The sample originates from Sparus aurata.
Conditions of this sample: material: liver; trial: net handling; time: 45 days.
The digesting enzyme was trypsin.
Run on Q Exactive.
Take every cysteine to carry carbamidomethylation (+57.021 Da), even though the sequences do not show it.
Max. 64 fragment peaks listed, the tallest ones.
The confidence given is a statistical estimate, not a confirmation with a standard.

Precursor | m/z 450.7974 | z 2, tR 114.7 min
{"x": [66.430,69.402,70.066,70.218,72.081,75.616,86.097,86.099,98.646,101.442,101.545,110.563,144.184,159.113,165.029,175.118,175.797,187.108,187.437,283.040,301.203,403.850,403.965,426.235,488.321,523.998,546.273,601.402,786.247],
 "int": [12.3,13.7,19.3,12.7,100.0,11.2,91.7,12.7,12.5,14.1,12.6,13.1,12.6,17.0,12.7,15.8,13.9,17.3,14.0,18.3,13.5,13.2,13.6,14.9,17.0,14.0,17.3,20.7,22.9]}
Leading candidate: VSILSLIR
Estimated confidence: probable
Modified residues: none
Molecular formula: C41H77N11O11
Monoisotopic mass: 899.5804 Da
Share of listed intensity explained: 49%
Bond coverage: 4 of 7
Source protein: Solute carrier family 2 member 2 (SLC2A2, A0A671YTL9)
Position in protein: 292-299
Organism: Sparus aurata
Order not shown by the fragments: V1-S2, S5-I7
Fragment matches: V immonium (72.08); L/I immonium (86.10); a2 (159.11); y1 (175.12); b2 (187.11); y5++ (301.20); y4 (488.32); y5 (601.40)